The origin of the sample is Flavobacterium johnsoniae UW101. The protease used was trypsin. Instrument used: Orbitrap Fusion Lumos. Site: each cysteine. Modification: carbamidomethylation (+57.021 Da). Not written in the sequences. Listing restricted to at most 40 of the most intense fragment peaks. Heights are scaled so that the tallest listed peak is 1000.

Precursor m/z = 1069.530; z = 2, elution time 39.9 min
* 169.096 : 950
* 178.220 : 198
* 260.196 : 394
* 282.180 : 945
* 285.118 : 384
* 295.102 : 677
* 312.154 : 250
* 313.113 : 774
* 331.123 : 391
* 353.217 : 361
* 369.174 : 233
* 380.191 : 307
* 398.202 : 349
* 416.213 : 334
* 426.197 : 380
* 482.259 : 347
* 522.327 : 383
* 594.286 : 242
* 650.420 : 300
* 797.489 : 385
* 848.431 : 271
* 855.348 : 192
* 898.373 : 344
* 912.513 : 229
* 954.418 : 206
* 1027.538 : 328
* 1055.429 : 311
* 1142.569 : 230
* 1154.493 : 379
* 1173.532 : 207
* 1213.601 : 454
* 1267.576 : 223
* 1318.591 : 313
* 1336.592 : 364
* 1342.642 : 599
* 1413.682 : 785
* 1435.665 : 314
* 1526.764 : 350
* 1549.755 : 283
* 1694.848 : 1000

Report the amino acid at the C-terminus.
K (lysine).

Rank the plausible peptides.
  EGGSLPALAEADDDFKYVLK (secure, 99%)

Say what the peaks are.
260.196: y2, 522.327: y4, 650.420: y5, 797.489: y6, 912.513: y7, 1027.538: y8, 1142.569: y9, 1213.601: y10, 1342.642: y11, 1413.682: y12, 1526.764: y13, 1694.848: y15, 331.123: b4, 313.113: b4-H2O, 426.197: b5-H2O, 594.286: b7-H2O, 169.096: internal PA, 282.180: internal LPA, 353.217: internal PALA, 482.259: internal PALAE